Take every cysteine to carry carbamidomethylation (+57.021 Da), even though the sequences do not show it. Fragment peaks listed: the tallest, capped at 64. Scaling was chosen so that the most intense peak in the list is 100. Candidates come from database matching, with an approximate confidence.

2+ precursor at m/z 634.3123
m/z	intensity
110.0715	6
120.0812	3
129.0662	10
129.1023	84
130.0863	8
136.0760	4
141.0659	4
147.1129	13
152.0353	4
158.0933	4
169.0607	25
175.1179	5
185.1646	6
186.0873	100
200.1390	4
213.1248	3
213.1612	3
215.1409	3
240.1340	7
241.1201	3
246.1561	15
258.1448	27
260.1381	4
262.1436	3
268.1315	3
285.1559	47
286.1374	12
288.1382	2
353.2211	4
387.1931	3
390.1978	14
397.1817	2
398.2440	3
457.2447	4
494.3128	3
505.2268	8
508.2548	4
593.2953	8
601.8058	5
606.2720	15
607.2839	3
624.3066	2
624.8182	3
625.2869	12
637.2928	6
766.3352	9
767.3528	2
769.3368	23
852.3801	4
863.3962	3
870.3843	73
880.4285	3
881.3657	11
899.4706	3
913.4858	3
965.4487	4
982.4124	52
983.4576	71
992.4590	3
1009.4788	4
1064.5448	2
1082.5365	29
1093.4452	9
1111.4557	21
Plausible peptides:
1) GQVITYTN[+0.9840]GADK (prob. 0.99)
Elemental formula: C54H86N14O21; Explained intensity: 57%; Protein: Succinate dehydrogenase [ubiquinone] flavoprotein subunit, mitochondrial (sdha, A0A8D3BMB4); Residues: 421-432; Protein's organism: Scophthalmus maximus; Order taken from the database: G1-Q2, G9-D11
Fragment matches: 129.0662 is GA internal | 129.1023 is y1-H2O | 130.0863 is y1-NH3 | 136.0760 is Imm-Y | 147.1129 is y1 | 158.0933 is a2 | 169.0607 is b2-NH3 | 185.1646 is VI-CO internal | 186.0873 is b2 | 213.1612 is VI internal | 215.1409 is IT internal | 268.1315 is b3-NH3 | 285.1559 is b3 | 390.1978 is y4 | 398.2440 is b4 | 505.2268 is y5 | 606.2720 is y6 | 769.3368 is y7 | 852.3801 is y8-H2O | 870.3843 is y8 | 965.4487 is y9-H2O | 1082.5365 is y10

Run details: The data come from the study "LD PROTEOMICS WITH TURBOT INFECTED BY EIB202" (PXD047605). The biological material was derived from Scophthalmus maximus. Enzymatic digestion was performed using trypsin. Instrument: Q Exactive HF (fragmentation by HCD).